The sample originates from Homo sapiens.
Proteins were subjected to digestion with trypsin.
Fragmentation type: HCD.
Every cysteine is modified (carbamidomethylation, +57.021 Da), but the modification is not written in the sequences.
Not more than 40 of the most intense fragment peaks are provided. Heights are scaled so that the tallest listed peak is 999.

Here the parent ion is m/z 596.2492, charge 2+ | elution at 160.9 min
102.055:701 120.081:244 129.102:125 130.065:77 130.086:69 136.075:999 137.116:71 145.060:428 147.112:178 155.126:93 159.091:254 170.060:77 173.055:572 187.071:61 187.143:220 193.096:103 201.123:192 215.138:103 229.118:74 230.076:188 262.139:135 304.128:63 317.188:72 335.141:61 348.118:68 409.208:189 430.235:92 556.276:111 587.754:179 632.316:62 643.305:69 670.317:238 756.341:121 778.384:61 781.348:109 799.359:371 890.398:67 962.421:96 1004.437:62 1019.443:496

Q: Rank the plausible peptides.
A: (carb)-EGYENFFDK (prob. 99%)

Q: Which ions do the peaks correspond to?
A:
102.055: imm(E)
120.081: imm(F)
129.102: y1-H2O
130.086: y1-NH3
136.075: imm(Y)
145.060: a1
147.112: y1
173.055: b1
230.076: b2
262.139: y2
409.208: y3
556.276: y4
670.317: y5
781.348: y6-H2O
799.359: y6
962.421: y7
1019.443: y8

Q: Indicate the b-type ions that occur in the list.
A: b1 and b2.

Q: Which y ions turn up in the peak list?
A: y1, y2, y3, y4, y5, y6, y7 and y8.

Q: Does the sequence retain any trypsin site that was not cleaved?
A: No missed cleavages.